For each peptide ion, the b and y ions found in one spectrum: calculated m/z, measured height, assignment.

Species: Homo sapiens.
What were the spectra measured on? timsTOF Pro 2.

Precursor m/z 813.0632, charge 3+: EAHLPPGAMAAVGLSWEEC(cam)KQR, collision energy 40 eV
323.171 21 b6^2
338.146 100 b3
451.230 57 b4
452.721 33 b9^2
488.239 55 b10^2
518.237 24 y7^2
523.758 32 b11^2
548.283 14 b5
561.753 21 y8^2
591.303 12 y4
601.803 27 b13^2
618.296 16 y9^2
646.806 5 y10^2
696.340 14 y11^2
720.346 27 y5
731.859 29 y12^2
773.394 26 b8
849.388 23 y6
896.927 6 y16^2
904.435 34 b9
945.453 29 y17^2
975.472 30 b10
993.980 63 y18^2
1035.468 11 y7
1046.509 23 b11
1050.522 14 y19^2
1122.500 29 y8
1145.577 27 b12
1202.599 5 b13
1235.584 27 y9
1292.605 5 y10
1391.674 51 y11
1462.711 5 y12
1533.748 16 y13

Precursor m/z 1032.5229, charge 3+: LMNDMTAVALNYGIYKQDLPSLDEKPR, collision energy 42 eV
245.132 11 b2
359.175 57 b3
474.202 11 b4
529.309 33 y4
585.312 33 y10^2
605.242 39 b5
706.290 12 b6
777.327 37 b7
851.462 35 y14^2
876.395 42 b8
879.973 31 y15^2
941.505 30 y8
947.432 48 b9
1018.526 21 y17^2
1021.490 10 b18^2
1054.589 40 y9
1060.517 25 b10
1075.068 61 y18^2
1110.587 100 y19^2
1160.121 43 y20^2
1195.639 22 y21^2
1246.163 39 y22^2
1284.130 30 b23^2
1297.675 24 y11
1311.683 64 y23^2
1369.197 22 y24^2
1412.698 23 b25^2
1426.218 11 y25^2

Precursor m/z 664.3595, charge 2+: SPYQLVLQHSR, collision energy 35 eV
399.210 36 y3
476.214 29 b4
527.268 34 y4
589.298 22 b5
640.353 100 y5
688.366 61 b6
739.421 41 y6
852.505 92 y7
929.509 15 b8
980.564 29 y8
1066.568 17 b9
1143.627 14 y9

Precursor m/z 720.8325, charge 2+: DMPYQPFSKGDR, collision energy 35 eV
344.127 87 b3
347.167 8 y3
475.262 41 y4
507.191 58 b4
562.294 8 y5
635.249 8 b5
709.363 43 y6
806.416 100 y7
934.474 39 y8
966.403 20 b8
1097.537 38 y9
1194.590 53 y10
1266.546 34 b11

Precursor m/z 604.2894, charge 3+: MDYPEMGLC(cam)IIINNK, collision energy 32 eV
261.156 87 y2
375.199 77 y3
488.283 50 y4
601.367 100 y5
636.233 42 b5
714.451 43 y6
767.274 45 b6

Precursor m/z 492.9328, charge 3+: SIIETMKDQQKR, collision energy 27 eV
401.730 36 y6^2
402.220 20 b7^2
467.250 23 y7^2
517.774 100 y8^2
559.331 25 y4
582.296 53 y9^2
638.838 50 y10^2
674.358 43 y5
802.453 30 y6
933.493 6 y7
1034.541 39 y8

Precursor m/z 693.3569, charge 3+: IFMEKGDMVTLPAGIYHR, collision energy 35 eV
312.178 28 y2
323.177 17 y5^2
392.200 21 b3
407.222 68 y7^2
463.764 23 y8^2
475.241 30 y3
476.717 21 b8^2
521.243 18 b4
576.775 13 b10^2
588.325 31 y4
645.347 100 y5
706.359 7 b6
716.384 58 y6
779.414 18 y14^2
813.437 64 y7
821.386 31 b7
909.456 29 y16^2
926.521 63 y8
952.427 33 b8
1027.568 6 y9
1051.495 6 b9
1152.543 7 b10
1265.627 6 b11
1429.726 32 y13

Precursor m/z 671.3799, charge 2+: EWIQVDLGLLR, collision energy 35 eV
288.203 41 y2
316.129 19 b2
401.287 9 y3
429.213 25 b3
458.309 46 y4
571.393 70 y5
686.420 100 y6
785.488 38 y7
913.547 17 y8
1026.631 9 y9

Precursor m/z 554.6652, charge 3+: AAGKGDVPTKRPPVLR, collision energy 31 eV
483.814 17 y8^2
484.324 5 y4
500.246 12 b6
532.340 42 y9^2
541.309 7 b11^2
581.377 21 y5
581.875 79 y10^2
599.315 7 b7
639.388 15 y11^2
667.899 100 y12^2
731.946 5 y13^2
760.457 21 y14^2
795.976 12 y15^2
865.573 3 y7
1063.673 5 y9

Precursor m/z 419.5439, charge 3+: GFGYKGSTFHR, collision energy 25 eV
312.178 43 y2
324.167 100 y5^2
416.725 24 y7^2
459.246 15 y3
560.294 8 y4
647.326 24 y5
704.347 21 y6

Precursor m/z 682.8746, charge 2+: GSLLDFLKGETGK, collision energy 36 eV
204.134 52 y2
258.145 25 b3
305.182 56 y3
371.229 36 b4
486.256 22 b5
491.246 100 y5
619.341 74 y6
732.425 11 y7
746.408 72 b7
879.493 79 y8
994.520 11 y9
1060.567 12 b10
1107.604 67 y10
1220.688 47 y11